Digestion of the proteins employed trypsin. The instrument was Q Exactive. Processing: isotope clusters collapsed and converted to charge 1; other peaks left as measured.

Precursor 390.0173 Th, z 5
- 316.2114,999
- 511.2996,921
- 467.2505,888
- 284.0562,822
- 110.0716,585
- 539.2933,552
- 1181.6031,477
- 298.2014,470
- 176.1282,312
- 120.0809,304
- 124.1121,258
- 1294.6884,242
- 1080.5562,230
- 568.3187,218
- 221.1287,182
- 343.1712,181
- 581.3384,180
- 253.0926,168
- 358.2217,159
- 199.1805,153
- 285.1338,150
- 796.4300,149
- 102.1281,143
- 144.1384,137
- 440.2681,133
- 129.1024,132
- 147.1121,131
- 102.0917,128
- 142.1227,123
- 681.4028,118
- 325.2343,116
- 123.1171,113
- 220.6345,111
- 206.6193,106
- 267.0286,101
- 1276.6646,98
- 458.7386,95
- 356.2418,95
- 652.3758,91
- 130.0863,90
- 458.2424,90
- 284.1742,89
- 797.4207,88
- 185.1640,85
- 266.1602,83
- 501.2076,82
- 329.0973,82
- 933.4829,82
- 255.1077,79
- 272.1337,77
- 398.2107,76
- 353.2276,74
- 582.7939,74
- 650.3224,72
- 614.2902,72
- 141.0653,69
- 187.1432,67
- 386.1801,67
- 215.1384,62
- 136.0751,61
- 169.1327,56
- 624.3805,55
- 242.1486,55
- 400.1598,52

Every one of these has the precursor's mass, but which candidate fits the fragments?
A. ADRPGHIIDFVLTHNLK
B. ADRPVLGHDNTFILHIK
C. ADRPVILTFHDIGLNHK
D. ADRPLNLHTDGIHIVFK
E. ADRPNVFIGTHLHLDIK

Option C: ADRPVILTFHDIGLNHK.

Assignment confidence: secure, 99%
Explained peaks: 147.1121 is y1, 284.1742 is y2, 398.2107 is y3, 511.2996 is y4, 568.3187 is y5, 681.4028 is y6, 796.4300 is y7, 933.4829 is y8, 467.2505 is y8++, 1080.5562 is y9, 1181.6031 is y10, 1294.6884 is y11, 343.1712 is b3, 539.2933 is b5, 652.3758 is b6, 129.1024 is y1-H2O, 130.0863 is y1-NH3, 266.1602 is y2-H2O, 458.2424 is y8-H2O++, 458.7386 is y8-NH3++, 582.7939 is y10-NH3++, 624.3805 is a6, 187.1432 is int. LT-CO, 215.1384 is int. LT, 253.0926 is int. HD, 272.1337 is int. DR, 285.1338 is int. FH, 353.2276 is int. RPV, 386.1801 is int. TFH, 400.1598 is int. FHD, 501.2076 is int. TFHD, 110.0716 is imm. H, 120.0809 is imm. F